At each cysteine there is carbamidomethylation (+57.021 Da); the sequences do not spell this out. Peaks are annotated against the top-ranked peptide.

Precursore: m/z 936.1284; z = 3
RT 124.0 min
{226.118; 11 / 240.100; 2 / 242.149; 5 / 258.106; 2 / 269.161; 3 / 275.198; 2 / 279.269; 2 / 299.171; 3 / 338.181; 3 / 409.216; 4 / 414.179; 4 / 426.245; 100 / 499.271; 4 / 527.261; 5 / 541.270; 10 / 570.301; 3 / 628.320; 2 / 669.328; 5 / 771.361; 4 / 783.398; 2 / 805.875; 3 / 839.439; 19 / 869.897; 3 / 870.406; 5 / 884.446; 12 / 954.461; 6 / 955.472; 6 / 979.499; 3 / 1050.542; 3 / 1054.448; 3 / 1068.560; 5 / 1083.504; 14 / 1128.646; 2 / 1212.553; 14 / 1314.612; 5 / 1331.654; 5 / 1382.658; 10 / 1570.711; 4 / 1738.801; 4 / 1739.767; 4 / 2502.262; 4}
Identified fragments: y_4 (426.25), y_8 (839.44), y_10 (1083.50), y_11 (1212.55), b_9 (884.45), internal-PAG (226.12), y_5 (541.27), y_13 (1382.66), y_9 M+1 (955.47), y_9 (954.46), internal-PAGMGL (527.26), y_6 (669.33), y_17^2 M+1 (870.41), b_2 (242.15), b_11 (1068.56), b_8 (771.36), internal-PAGMG (414.18), y_15 (1570.71), y_4-NH3 (409.22), y_17 (1738.80), b_11-H2O (1050.54), y_17^2 (869.90), internal-GLQ (299.17), internal-QE (258.11)
Best hit: LQQEAGSGILAPAGMGLEEDGLQDPGPR 0.90
Mods: none
Chemical formula: C118H192N34O43S
Theoretical neutral mass: 2805.3603 Da
Precursor mass error: +1.1 ppm
Share of listed intensity explained: 83%
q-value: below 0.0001
Taxon: Mus musculus
Observed mass: 2805.363 Da
Stretches of unproven order: L1-Q2, Q3-G8, L10-A11, P12-A13, G14-M15, G16-L17, G21-L22, P25-R28

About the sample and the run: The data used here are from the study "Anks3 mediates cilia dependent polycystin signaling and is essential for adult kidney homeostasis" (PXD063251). The sample was prepared from Mus musculus. Recorded for this sample: strain: Pkd1 flox/flox; Pax8rtTA; TetOCre; material: primary kidney cell culture; extract: anti-Anks3 immunoprecipitate, 75 kDa gel band. Protein cleavage by trypsin. MS/MS acquired on Q Exactive Plus.